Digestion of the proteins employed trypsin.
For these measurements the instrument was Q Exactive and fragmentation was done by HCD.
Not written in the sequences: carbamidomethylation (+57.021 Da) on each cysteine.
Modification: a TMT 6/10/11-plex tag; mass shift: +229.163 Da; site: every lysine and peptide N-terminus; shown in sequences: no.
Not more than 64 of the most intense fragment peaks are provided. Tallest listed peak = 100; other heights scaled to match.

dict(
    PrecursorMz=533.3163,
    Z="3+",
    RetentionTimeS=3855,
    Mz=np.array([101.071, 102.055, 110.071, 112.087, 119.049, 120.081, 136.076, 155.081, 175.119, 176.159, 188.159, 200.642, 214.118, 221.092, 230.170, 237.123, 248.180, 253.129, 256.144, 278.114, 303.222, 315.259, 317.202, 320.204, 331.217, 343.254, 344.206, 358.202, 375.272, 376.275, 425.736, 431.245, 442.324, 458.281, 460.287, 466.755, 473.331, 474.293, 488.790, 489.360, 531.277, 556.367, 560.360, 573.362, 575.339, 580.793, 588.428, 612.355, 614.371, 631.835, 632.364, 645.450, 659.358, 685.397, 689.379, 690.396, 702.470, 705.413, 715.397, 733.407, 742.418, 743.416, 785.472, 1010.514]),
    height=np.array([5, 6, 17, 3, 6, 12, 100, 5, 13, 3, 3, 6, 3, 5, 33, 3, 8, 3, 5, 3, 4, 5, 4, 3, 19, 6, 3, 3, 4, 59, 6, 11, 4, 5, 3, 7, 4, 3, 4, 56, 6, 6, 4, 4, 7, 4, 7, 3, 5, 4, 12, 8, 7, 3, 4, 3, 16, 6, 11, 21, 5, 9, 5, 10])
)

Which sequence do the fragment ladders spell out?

Since the precursor at m/z 533.3163 has charge 3+, its neutral mass is 1596.927 Da.

Stepping through the y ions from the C-terminus, beginning from water plus a proton (19.018):
y1 376.275: +357.257 = K(+229.16)
y2 489.360: +113.085 = L/I
y3 588.428: +99.068 = V
y4 645.450: +57.022 = G
y5 702.470: +57.020 = G
Going from the last y ion to the whole peptide (MH+): 895.46 = a gap (residues unknown)

b series, N-terminal residue first, counted from a proton (1.007):
b1 331.217: +330.210 = T with the terminal +229.16
b3 575.339: +244.122 = possibly F + P, or L/I + M
b4 632.364: +57.025 = G
b5 733.407: +101.043 = T
b 1010.514: +277.107 = possibly N + Y
Difference between MH+ less water and the last b ion: 569.41 = a gap (residues unknown)

Given the precursor mass, the b ion at 733.407 and the y ion at 702.470 break bonds that are 163.06 apart: Y

The steps fix T{244.122}GTYGGVLK, where a mass stands for residues that they leave open. I and L are not distinguished.

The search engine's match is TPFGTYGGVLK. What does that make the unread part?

Gap 244.122 -> PF (244.121)
Calculated mass 1596.928 Da; observed 1596.927 Da.

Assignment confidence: 99%
Marked peaks:
- y1, 376.28
- y2, 489.36
- y3, 588.43
- y4, 645.45
- y5, 702.47
- b1, 331.22
- b3, 575.34
- b4, 632.36
- b5, 733.41
- b8, 1010.51
- b5-H2O, 715.40
- a1, 303.22
- a5, 705.41
- int. GGV, 214.12
- int. YG, 221.09
- int. YGG, 278.11
- F immonium, 120.08
- Y immonium, 136.08
- whole tag, 230.17